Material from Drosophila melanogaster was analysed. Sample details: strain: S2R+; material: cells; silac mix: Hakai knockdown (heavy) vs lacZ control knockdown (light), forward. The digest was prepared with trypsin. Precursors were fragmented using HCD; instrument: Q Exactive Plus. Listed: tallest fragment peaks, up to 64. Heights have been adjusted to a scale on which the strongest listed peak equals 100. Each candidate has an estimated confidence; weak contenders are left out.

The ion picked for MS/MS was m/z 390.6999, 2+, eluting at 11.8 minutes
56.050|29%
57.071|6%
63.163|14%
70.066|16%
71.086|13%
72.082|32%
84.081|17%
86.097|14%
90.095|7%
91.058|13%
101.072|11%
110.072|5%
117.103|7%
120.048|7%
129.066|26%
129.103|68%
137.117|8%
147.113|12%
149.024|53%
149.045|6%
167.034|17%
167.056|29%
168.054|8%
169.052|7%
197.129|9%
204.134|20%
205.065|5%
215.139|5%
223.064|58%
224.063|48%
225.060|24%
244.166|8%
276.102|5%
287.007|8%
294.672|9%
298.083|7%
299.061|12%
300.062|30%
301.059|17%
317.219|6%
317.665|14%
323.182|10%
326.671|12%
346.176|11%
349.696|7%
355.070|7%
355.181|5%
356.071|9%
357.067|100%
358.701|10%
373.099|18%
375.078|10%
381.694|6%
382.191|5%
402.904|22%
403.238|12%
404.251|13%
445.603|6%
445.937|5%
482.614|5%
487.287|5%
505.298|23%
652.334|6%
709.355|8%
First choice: AGM(+15.99)TSLKG
Reliability: very high
Next best: -
Molecular formula: C31H57N9O12S; Calculated monoisotopic mass: 779.3847 Da; Intensity explained: 23%; From protein: Chaperonin containing TCP1 subunit 6 (CCT6, Q9VXQ5); Position in protein: 526-533
Interpreted peaks: 129.066 [b2]; 505.298 [y5]; 204.134 [y2]; 84.081 [imm(K-NH3)]; 317.665 [y6-H2O(2+)]; 86.097 [imm(L/I)]; 404.251 [y4]; 326.671 [y6(2+)]; 346.176 [y7-H2O(2+)]; 101.072 [a2]; 323.182 [y7-CH4SO(2+)]; 358.701 [p-CH4SO(2+)]; 294.672 [y6-CH4SO(2+)]; 709.355 [y7]; 381.694 [p-H2O(2+)]; 652.334 [y6]; 317.219 [y3]; 276.102 [b3]; 382.191 [p-NH3(2+)]; 355.181 [y7(2+)]; 487.287 [y5-H2O]